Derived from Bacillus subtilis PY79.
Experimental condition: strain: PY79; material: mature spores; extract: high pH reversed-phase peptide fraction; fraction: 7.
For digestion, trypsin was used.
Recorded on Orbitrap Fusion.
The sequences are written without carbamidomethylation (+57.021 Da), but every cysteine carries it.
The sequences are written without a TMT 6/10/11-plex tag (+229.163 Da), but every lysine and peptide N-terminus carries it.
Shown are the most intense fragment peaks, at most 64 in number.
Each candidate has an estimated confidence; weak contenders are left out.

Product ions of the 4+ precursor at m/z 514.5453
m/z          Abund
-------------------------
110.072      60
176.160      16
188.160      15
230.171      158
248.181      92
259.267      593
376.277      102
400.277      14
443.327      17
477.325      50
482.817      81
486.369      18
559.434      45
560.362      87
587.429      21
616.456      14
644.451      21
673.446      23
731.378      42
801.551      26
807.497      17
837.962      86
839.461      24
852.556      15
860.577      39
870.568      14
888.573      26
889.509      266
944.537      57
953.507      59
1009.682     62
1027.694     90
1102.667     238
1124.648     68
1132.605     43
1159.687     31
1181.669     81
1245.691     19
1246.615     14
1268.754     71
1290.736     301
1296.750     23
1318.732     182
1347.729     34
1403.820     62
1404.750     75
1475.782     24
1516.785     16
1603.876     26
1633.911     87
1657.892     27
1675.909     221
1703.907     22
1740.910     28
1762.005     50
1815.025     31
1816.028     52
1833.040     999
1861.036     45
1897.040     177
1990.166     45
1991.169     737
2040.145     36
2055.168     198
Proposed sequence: KGPFVDGHLM(ox)TK with a sodium ion in place of a proton (+21.982 Da) (unlocalised), probability 0.40; another sequence or form, probability 0.60
Precursor neutral mass: 2054.152 Da
Peak identities: 110.072 = immonium H, 230.171 = intact tag, 376.277 = y1, 477.325 = y2, 559.434 = a1, 560.362 = y3-CH4SO, 587.429 = b1, 616.456 = a2, 644.451 = b2, 673.446 = y4-CH4SO, 860.577 = a4, 870.568 = b4-H2O, 888.573 = b4, 1124.648 = b6, 1181.669 = b7, 1290.736 = a8, 1318.732 = b8, 1347.729 = y10-CH4SO, 1404.750 = y11-CH4SO, 2055.168 = precursor